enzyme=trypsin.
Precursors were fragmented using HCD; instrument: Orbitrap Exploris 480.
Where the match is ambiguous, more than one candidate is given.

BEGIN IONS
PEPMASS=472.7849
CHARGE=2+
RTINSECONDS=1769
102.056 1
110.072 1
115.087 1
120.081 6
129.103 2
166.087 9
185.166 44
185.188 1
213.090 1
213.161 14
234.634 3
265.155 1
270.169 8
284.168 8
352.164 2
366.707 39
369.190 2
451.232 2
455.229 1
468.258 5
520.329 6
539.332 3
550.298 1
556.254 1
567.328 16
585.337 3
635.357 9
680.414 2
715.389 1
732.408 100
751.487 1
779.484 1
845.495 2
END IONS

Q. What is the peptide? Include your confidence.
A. VLPDRVVF - 99%

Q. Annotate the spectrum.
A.
mz,ion
120.081,immonium F
166.087,y1+
185.166,a2+
213.090,internal PD
213.161,b2+
265.155,y2+
366.707,y6++
369.190,internal PDR
468.258,internal PDRV
520.329,y4+
567.328,internal PDRVV
635.357,y5+
680.414,b6+
715.389,y6-NH3+
732.408,y6+
751.487,a7+
779.484,b7+
845.495,y7+

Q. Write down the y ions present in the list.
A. y1, y2, y4, y5, y6 and y7.

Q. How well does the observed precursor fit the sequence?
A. From the calculated m/z, 472.7818, an error of +6.5 ppm follows.

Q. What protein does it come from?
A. 2-oxoglutarate oxidoreductase (GFC01_07300, A0A6N7IRG1, Desulfofundulus thermobenzoicus), residues 83 to 90 (not unique: other genes encoding it, 1).

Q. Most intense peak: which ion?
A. The peak at m/z 732.408 is assigned to y6+, which represents the last 6 residues (PDRVVF), charge 1+.